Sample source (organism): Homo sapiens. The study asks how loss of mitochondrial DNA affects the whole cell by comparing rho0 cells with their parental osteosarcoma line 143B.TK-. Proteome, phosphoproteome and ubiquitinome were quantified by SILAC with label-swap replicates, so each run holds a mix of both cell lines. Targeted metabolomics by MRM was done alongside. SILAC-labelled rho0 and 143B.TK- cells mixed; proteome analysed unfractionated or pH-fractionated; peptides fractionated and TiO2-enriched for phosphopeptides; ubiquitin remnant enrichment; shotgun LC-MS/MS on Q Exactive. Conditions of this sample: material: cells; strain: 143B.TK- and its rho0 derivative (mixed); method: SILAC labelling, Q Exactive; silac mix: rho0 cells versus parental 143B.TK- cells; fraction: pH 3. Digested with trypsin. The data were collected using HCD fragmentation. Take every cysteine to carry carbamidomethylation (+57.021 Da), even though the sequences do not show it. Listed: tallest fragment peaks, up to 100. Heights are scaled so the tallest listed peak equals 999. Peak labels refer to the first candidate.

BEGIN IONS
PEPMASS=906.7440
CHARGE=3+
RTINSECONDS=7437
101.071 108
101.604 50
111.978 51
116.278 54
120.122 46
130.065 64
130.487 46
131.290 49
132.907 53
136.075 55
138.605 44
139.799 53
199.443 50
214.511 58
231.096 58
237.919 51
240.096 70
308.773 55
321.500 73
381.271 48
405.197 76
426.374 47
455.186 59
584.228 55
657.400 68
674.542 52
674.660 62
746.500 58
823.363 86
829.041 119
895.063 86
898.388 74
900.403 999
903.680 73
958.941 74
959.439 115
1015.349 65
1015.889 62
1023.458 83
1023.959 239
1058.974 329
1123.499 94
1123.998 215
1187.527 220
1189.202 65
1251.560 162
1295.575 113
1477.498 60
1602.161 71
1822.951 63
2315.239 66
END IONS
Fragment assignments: a_1 = 101.07, b_4-NH3 = 455.19, b_5-NH3 = 584.23, y_5 = 657.40, p-H2O³⁺ = 900.40, y_15²⁺ = 958.94, y_15²⁺ M+1 = 959.44, y_16²⁺ = 1023.46, y_16²⁺ M+1 = 1023.96, y_17²⁺ = 1058.97, y_18²⁺ = 1123.50, y_18²⁺ M+1 = 1124.00, y_19²⁺ = 1187.53, y_20²⁺ = 1251.56
Interpretation: QSQQEAEEEEREEEEEAQIIQR picked at isotope +1 [90%]
Modified residues: none
Elemental formula: C108H173N33O49
Bond coverage: 7 of 21
Protein: Something about silencing protein 10 (UTP3, Q9NQZ2)
Organism: Homo sapiens